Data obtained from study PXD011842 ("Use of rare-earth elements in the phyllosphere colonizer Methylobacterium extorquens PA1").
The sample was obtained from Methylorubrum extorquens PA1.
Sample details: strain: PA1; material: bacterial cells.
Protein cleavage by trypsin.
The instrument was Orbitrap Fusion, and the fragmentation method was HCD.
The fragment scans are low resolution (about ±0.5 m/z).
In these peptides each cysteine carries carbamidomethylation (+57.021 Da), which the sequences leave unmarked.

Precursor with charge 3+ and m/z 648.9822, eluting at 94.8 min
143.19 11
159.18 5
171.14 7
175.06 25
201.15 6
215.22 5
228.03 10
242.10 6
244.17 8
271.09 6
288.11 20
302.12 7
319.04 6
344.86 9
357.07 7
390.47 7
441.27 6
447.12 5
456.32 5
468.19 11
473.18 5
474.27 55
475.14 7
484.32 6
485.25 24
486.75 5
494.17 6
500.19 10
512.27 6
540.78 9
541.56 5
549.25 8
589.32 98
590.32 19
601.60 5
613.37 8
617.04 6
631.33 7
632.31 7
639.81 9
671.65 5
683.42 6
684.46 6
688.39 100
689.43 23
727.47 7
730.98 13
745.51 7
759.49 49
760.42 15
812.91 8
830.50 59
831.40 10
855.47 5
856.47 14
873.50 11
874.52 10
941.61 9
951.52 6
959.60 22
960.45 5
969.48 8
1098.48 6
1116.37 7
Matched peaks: 159.18 = immonium W, 175.06 = y1, 242.10 = b3, 288.11 = y2, 344.86 = y5(2+), 456.32 = y3-H2O, 468.19 = b5-NH3, 474.27 = y3, 475.14 = y3 isotope, 485.25 = b5, 549.25 = b11-H2O(2+), 589.32 = y4, 590.32 = y4 isotope, 688.39 = y5, 689.43 = y5 isotope, 727.47 = b15-H2O(2+), 730.98 = y13(2+), 759.49 = y6, 760.42 = y6 isotope, 830.50 = y7, 831.40 = y7 isotope, 873.50 = b9, 959.60 = y8, 960.45 = y8 isotope, 1098.48 = b11-NH3
Sequences that fit:
#1 GALNETN[+0.9840]GDLEAAVDWLR	0.90
Modified residues: deamidation on N7; Formula: C83H129N23O31; Monoisotopic mass: 1943.9225 Da; Precursor error: +1.2 ppm; Bonds covered: 11 of 17; Precursor neutral mass: 1943.925 Da